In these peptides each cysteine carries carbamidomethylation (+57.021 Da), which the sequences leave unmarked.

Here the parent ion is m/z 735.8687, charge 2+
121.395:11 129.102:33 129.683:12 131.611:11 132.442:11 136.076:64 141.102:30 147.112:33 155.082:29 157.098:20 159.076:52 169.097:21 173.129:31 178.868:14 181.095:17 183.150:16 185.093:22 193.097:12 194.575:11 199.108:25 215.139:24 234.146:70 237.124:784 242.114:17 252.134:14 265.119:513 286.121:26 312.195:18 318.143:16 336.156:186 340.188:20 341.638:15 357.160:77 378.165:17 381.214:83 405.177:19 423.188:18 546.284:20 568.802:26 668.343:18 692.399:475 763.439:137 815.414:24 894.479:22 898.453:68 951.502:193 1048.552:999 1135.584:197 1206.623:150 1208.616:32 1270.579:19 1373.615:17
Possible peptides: {"TYASPGMAPTLFSK": "very high, 99%"}
Modified residues: none
Precursor mass error: +0.3 ppm
Share of listed intensity explained: 91%
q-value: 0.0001
Protein's organism: Trichoplusia ni
Observed mass: 1469.723 Da
Order taken from the database: T1-Y2, P9-L11
Matched peaks: {"y1-H2O": 129.102, "Imm-Y": 136.076, "int. AP-CO": 141.102, "y1": 147.112, "int. PG": 155.082, "int. SP-CO": 157.098, "int. AS": 159.076, "int. AP": 169.097, "int. SP": 185.093, "int. PT": 199.108, "int. TL": 215.139, "y2": 234.146, "a2": 237.124, "int. SPG": 242.114, "b2": 265.119, "int. PGM": 286.121, "int. PTL": 312.195, "b3-H2O": 318.143, "b3": 336.156, "int. PGMA": 357.160, "y3": 381.214, "b4-H2O": 405.177, "b4": 423.188, "y6": 692.399, "y7": 763.439, "y8": 894.479, "y9": 951.502, "y10": 1048.552, "y11": 1135.584, "y12": 1206.623}

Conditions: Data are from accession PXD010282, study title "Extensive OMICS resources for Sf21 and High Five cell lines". The study's record names Spodoptera frugiperda and Trichoplusia ni. Recorded for this sample: strain: High Five; material: cells; extract: tryptic peptides, high pH reversed-phase prefractionated; method: MaxQuant Andromeda peak list, HCD FTMS. The proteins were cleaved with trypsin. Charge deconvolution was applied to those fragments whose charge was readable.